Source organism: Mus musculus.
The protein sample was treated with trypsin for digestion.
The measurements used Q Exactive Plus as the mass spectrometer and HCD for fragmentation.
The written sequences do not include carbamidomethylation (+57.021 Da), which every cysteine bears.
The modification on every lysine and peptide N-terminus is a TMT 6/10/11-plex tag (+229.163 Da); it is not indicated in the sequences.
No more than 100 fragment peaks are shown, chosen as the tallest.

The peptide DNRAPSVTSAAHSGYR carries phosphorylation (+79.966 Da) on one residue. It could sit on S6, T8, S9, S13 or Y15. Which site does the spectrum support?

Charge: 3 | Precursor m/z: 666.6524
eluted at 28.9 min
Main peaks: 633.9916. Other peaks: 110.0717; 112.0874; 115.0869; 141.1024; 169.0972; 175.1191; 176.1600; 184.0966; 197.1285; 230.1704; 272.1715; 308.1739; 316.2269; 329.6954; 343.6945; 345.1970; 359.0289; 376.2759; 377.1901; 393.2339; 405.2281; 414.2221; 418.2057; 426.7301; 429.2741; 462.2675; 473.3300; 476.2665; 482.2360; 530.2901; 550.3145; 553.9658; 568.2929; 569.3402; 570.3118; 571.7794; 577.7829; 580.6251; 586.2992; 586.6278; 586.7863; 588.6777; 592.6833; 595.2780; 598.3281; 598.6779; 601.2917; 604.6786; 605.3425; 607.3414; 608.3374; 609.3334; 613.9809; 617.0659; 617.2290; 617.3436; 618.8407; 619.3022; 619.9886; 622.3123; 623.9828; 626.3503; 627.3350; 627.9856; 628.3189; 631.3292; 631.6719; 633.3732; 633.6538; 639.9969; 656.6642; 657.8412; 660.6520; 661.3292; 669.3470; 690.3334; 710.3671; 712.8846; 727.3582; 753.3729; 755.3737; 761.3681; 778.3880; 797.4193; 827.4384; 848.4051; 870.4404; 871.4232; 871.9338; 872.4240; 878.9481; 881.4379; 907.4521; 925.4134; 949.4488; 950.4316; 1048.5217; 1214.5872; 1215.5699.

The position is S6, as in DNRAPS[Phospho]VTSAAHSGYR. y9+ at 949.4488, b6+ at 950.4316 and y10+ at 1048.5217 can be explained by S6 but not by T8. Checked against y8+ at 848.4051, y9+ at 949.4488 and y10+ at 1048.5217: S6 fits, no fit for S9. Ion evidence (y5+ at 619.3022, y9+ at 949.4488 and y10+ at 1048.5217) fits S6, not S13.

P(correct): 0.99
Fragment annotation:
175.1191: y1+
482.2360: y4+
619.3022: y5+
690.3334: y6+
761.3681: y7+
848.4051: y8+
949.4488: y9+
1048.5217: y10+
345.1970: b1+
308.1739: b3++
343.6945: b4++
950.4316: b6+
601.2917: y5-H2O+
1214.5872: y12-H3PO4+
778.3880: y15-H3PO4++
669.3470: b4-NH3+
426.7301: b6-H3PO4++
476.2665: b7-H3PO4++
570.3118: b9-H3PO4++
633.9916: prec-H3PO4+++
660.6520: prec-H2O+++
141.1024: AP-CO internal
169.0972: AP internal
110.0717: immonium H
112.0874: immonium R-NH3
230.1704: intact tag